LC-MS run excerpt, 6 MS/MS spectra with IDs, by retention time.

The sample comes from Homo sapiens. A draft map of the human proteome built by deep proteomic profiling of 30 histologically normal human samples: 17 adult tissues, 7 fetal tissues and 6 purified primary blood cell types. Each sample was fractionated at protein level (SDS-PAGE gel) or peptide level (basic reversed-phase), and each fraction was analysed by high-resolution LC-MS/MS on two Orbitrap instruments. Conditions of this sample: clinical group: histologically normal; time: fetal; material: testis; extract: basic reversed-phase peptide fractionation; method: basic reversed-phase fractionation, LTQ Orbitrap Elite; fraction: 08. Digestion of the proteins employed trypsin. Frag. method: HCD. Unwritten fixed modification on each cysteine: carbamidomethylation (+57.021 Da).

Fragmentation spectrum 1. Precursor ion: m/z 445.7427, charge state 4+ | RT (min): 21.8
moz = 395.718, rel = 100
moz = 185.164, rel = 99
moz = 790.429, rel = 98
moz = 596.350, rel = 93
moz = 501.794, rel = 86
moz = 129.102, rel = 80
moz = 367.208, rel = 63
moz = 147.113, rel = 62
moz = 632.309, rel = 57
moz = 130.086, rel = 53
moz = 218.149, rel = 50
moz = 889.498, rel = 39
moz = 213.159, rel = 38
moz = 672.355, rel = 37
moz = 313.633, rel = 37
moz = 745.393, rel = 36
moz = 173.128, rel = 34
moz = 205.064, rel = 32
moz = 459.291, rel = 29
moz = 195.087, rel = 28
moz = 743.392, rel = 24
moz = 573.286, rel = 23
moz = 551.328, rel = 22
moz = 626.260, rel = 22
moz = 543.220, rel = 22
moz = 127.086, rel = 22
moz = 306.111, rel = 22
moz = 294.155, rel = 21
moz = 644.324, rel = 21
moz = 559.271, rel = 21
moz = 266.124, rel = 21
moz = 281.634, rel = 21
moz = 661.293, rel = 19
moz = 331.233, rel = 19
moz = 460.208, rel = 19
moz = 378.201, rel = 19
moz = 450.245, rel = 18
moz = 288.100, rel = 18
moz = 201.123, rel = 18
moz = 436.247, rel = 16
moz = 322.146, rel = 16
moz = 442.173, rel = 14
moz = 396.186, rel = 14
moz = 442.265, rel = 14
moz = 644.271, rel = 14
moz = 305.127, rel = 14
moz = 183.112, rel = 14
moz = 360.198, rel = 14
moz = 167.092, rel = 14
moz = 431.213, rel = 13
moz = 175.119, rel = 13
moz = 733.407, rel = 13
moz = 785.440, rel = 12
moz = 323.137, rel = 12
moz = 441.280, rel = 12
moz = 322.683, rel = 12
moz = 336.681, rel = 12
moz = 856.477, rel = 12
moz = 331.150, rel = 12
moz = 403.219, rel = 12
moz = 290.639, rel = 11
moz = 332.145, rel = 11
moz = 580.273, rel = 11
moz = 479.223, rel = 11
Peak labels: y1+ 147.113, y2+ 218.149, y3+ 331.233, y4+ 459.291, y5+ 596.350, y6+ 733.407, y6++ 367.208, y7+ 790.429, y7++ 395.718, y8+ 889.498, y9++ 501.794, y10++ 551.328, y1-H2O+ 129.102, y1-NH3+ 130.086, y2-NH3+ 201.123, y4-H2O+ 441.280, y4-NH3+ 442.265, b6-H2O+ 661.293, b6-H2O++ 331.150, GH-CO internal 167.092, VI-CO internal 185.164, GH internal 195.087, VI internal 213.159, HQ internal 266.124, VGH internal 294.155, GHH internal 332.145, VGHH internal 431.213, HQLA internal 450.245
Assignment: (carb)-M(ox)GTKTTVIVGHHQLAK
Estimated confidence: very strong
PTMs: carbamylation on the N-terminus and oxidation on M1
Bond coverage: 10 of 15
Source protein: Steroid 17-alpha-hydroxylase/17,20 lyase (CYP17A1, P05093)
Position in protein: 68-83

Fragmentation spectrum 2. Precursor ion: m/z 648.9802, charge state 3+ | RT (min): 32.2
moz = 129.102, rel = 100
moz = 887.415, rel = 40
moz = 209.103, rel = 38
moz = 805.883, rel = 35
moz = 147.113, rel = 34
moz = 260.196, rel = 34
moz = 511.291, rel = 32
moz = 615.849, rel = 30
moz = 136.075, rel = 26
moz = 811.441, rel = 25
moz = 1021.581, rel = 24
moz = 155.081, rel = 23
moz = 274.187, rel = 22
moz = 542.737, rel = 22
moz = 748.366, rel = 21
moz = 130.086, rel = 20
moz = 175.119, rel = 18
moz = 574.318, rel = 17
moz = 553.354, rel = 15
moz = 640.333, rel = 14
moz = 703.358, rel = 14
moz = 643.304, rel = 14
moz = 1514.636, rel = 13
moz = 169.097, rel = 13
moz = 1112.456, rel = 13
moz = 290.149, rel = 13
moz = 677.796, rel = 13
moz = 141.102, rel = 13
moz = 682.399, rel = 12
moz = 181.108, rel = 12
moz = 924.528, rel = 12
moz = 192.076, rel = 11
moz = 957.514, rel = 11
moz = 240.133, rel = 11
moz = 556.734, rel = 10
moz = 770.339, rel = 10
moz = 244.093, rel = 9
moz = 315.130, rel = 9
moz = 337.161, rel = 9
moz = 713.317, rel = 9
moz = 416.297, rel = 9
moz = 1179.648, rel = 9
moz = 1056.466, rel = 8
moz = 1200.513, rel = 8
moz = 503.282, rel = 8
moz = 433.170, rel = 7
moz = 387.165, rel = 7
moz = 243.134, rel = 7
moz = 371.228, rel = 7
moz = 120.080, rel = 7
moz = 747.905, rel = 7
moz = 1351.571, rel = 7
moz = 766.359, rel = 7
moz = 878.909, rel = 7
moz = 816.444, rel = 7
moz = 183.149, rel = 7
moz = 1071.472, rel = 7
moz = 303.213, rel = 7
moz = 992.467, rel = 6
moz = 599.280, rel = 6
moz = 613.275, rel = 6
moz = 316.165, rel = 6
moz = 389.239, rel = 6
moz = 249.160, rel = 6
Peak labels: y1+ 147.113, y2+ 260.196, y3+ 389.239, y4+ 503.282, y5+ 574.318, y6+ 703.358, y7+ 816.444, y11++ 640.333, y13++ 748.366, y14++ 805.883, y15++ 887.415, y1-H2O+ 129.102, y1-NH3+ 130.086, y3-H2O+ 371.228, y15-NH3++ 878.909, b3-NH3+ 433.170, b9-NH3+ 1112.456, b9-NH3++ 556.734, b10-NH3++ 613.275, b11-NH3++ 677.796, b12-NH3++ 713.317, b13-NH3++ 770.339, p-NH3+++ 643.304, EAN internal 315.130, immonium Y 136.075
Assignment: (carb)-KYDTDRSGYIEANELK
Estimated confidence: very strong
PTMs: carbamylation on the N-terminus
Bond coverage: 11 of 15
Source protein: Calretinin (CALB2, P22676)
Position in protein: 118-133

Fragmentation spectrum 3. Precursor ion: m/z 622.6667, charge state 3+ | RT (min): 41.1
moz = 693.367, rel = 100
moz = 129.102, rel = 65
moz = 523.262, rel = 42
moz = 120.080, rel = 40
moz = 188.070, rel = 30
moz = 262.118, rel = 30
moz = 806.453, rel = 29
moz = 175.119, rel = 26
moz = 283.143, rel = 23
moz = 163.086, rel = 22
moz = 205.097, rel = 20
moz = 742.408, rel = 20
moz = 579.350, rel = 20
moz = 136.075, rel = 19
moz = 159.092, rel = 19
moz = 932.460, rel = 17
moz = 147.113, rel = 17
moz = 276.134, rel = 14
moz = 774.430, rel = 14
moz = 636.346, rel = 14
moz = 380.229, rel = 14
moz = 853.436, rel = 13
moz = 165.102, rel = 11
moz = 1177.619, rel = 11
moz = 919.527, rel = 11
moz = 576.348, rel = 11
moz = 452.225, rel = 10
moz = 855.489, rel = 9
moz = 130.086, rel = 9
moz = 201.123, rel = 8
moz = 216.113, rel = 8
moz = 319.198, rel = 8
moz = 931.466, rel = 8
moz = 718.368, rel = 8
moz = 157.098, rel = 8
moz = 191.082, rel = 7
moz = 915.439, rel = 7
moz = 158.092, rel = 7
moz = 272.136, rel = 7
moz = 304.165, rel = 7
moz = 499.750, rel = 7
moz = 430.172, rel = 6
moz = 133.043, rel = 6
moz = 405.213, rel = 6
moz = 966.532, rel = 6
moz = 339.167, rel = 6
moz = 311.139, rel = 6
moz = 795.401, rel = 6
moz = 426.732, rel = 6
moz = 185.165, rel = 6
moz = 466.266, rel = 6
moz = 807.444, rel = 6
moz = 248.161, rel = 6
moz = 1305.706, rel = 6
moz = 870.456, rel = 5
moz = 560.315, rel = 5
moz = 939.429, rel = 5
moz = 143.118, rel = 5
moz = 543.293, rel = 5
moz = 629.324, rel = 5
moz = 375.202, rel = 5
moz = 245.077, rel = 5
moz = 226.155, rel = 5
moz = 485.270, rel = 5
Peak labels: y1+ 175.119, y3+ 452.225, y4+ 523.262, y5+ 636.346, y6+ 693.367, y7+ 806.453, y8+ 919.527, y10+ 1177.619, y11+ 1305.706, y14++ 774.430, b1+ 191.082, y1-NH3+ 158.092, y2-NH3+ 272.136, a1+ 163.086, GIAY internal 405.213, immonium F 120.080, immonium Y 136.075
Assignment: (carb)-FQGGKKEELIGIAYNR
Estimated confidence: very strong
PTMs: carbamylation on the N-terminus
Bond coverage: 11 of 15
Source protein: Fermitin family homolog 2 (FERMT2, Q96AC1)
Position in protein: 577-592

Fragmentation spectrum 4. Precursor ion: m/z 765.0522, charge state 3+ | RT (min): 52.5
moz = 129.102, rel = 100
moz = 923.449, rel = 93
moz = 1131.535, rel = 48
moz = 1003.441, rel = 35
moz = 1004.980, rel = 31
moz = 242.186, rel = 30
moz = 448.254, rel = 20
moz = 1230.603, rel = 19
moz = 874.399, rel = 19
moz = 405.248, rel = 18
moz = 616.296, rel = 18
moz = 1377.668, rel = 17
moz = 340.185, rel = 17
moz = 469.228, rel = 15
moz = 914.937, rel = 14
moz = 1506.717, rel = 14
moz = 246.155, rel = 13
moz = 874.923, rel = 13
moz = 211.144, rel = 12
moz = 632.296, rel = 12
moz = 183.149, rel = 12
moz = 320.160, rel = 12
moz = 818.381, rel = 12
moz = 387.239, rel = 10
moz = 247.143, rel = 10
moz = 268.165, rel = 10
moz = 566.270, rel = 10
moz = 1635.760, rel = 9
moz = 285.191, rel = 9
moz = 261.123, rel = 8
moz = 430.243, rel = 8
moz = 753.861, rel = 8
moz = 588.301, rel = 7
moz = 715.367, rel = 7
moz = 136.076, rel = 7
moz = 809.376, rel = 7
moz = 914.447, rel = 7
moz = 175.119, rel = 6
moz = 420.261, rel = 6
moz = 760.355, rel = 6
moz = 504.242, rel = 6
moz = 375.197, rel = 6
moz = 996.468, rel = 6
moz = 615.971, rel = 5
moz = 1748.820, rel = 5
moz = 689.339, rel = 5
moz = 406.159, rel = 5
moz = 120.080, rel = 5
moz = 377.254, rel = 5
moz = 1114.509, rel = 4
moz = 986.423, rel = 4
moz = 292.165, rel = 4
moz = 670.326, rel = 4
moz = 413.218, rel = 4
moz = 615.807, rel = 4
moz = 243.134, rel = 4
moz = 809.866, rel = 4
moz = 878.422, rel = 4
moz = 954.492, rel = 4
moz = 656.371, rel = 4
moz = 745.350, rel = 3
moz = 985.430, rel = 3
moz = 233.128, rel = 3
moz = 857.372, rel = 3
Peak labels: y1+ 175.119, y2+ 246.155, y3+ 375.197, y4+ 504.242, y5+ 632.296, y6+ 760.355, y7+ 874.399, y8+ 1003.441, y9+ 1131.535, y9++ 566.270, y10+ 1230.603, y10++ 615.807, y11+ 1377.668, y11++ 689.339, y12+ 1506.717, y12++ 753.861, y13+ 1635.760, y13++ 818.381, y14++ 874.923, y15++ 923.449, y15+++ 615.971, y16++ 1004.980, y16+++ 670.326, b2+ 285.191, b3+ 448.254, y7-NH3+ 857.372, y8-H2O+ 985.430, y8-NH3+ 986.423, y9-NH3+ 1114.509, y12-NH3++ 745.350, y13-H2O++ 809.376, y13-NH3++ 809.866, y15-H2O++ 914.447, y15-NH3++ 914.937, y16-NH3++ 996.468, b2-NH3+ 268.165, b3-H2O+ 430.243, a1+ 129.102, a3+ 420.261, PL-CO internal 183.149, PL internal 211.144, YP-CO internal 233.128, LE internal 243.134, FV internal 247.143, YP internal 261.123, KY internal 292.165, PLE internal 340.185, EEF internal 406.159, PLEE internal 469.228, PLEEF internal 616.296, PLEEFV internal 715.367, immonium F 120.080, immonium Y 136.076
Assignment: (carb)-LKYPLEEFVKENQQEEAR
Estimated confidence: very strong
PTMs: carbamylation on the N-terminus
Bond coverage: 16 of 17
Source protein: 4-aminobutyrate aminotransferase, mitochondrial (ABAT, P80404)
Position in protein: 251-268

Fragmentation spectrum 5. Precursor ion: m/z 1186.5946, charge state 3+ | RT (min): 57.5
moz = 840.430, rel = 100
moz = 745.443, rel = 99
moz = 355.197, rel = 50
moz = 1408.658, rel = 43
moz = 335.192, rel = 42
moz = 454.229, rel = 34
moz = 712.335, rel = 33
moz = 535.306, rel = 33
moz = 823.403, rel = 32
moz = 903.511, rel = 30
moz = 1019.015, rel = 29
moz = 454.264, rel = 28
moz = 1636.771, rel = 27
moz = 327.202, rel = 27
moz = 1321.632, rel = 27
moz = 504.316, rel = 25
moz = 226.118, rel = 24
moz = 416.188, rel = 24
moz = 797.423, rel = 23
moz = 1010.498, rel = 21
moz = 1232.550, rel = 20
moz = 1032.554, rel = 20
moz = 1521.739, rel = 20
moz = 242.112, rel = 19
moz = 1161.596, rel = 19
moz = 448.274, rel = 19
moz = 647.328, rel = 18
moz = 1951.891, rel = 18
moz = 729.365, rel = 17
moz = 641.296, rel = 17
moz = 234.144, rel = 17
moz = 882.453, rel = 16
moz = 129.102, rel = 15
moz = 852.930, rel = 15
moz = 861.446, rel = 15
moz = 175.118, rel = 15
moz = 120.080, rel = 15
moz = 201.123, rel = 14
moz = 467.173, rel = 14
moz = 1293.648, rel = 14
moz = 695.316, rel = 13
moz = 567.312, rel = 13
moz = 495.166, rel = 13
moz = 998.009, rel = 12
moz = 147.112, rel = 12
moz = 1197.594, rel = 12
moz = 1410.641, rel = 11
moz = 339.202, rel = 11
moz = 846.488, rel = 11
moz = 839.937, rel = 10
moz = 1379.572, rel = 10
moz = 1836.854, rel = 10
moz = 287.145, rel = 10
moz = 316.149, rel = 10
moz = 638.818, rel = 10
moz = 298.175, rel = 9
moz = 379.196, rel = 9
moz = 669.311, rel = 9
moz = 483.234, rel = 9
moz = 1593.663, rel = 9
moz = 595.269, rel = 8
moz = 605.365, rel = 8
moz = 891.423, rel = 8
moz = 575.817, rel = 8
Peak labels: y1+ 147.112, y2+ 234.144, y3+ 335.192, y4+ 448.274, y5+ 535.306, y7+ 745.443, y8+ 846.488, y9+ 903.511, y10+ 1032.554, y11+ 1161.596, y12+ 1321.632, y13+ 1408.658, y14+ 1521.739, y15+ 1636.771, b2+ 287.145, b3+ 416.188, b5+ 641.296, b6+ 712.335, b7+ 840.430, b11+ 1293.648, b11++ 647.328, b15++ 861.446, b18++ 1019.015, y1-H2O+ 129.102, b7-NH3+ 823.403, b11-NH3++ 638.818, b15-NH3++ 852.930, b18-NH3++ 1010.498, LS internal 201.123, PQ internal 226.118, PLS internal 298.175, DLS internal 316.149, PQL internal 339.202, PQLD internal 454.229, PQLDL internal 567.312
Assignment: (carb)-SREPQAKPQLDLSIDSLDLSCEEGTPLSITSK
Estimated confidence: very strong
PTMs: carbamylation on the N-terminus
Bond coverage: 21 of 31
Source protein: Nuclear mitotic apparatus protein 1 (NUMA1, Q14980)
Position in protein: 1709-1740

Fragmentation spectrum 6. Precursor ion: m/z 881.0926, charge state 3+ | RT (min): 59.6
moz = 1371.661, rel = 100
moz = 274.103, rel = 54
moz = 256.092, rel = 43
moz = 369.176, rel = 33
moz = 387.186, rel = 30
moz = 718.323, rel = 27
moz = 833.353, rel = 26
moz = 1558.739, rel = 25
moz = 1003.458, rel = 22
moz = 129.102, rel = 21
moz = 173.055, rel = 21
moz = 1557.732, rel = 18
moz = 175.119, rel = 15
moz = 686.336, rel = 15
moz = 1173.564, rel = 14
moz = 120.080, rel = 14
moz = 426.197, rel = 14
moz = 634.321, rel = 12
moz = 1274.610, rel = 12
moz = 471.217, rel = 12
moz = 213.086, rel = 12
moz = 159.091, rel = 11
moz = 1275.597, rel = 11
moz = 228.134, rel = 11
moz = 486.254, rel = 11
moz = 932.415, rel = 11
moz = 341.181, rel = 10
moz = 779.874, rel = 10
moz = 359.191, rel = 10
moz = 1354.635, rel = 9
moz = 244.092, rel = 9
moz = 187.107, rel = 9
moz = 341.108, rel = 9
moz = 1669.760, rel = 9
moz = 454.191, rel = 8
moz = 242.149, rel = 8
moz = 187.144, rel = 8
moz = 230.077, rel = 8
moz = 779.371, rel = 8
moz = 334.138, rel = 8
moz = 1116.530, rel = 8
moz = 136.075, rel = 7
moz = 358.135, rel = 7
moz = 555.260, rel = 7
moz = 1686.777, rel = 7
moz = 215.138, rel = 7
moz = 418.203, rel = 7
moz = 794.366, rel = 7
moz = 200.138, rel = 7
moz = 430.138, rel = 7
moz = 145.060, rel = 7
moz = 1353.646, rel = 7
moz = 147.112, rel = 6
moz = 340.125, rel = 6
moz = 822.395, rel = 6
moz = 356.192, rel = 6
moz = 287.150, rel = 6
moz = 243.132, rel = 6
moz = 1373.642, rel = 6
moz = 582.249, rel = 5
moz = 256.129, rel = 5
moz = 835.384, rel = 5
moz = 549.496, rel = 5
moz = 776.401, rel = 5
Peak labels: y1+ 175.119, y3+ 418.203, y4+ 555.260, y5+ 718.323, y6+ 833.353, y7+ 932.415, y8+ 1003.458, y9+ 1116.530, y10+ 1173.564, y11+ 1274.610, y12+ 1371.661, y12++ 686.336, y13+ 1557.732, y13++ 779.371, b1+ 173.055, b2+ 274.103, b3+ 387.186, b4+ 486.254, y12-H2O+ 1353.646, y12-NH3+ 1354.635, b2-H2O+ 256.092, b3-H2O+ 369.176, a1+ 145.060, a3+ 359.191, TL-CO internal 187.144, VQ-CO internal 200.138, TL internal 215.138, VQ internal 228.134, DN internal 230.077, IQ internal 242.149, QD internal 244.092, PTG internal 256.129, NIQ internal 356.192, QDN internal 358.135, QDNI internal 471.217, immonium Y 136.075, immonium W 159.091, y13++ M+1 779.874, y13+ M+1 1558.739
Assignment: (carb)-ETLVQDNIQWPTGLAVDYHNER
Estimated confidence: very strong
PTMs: carbamylation on the N-terminus
Bond coverage: 16 of 21
Source protein: Prolow-density lipoprotein receptor-related protein 1 (LRP1, Q07954)
Position in protein: 4037-4058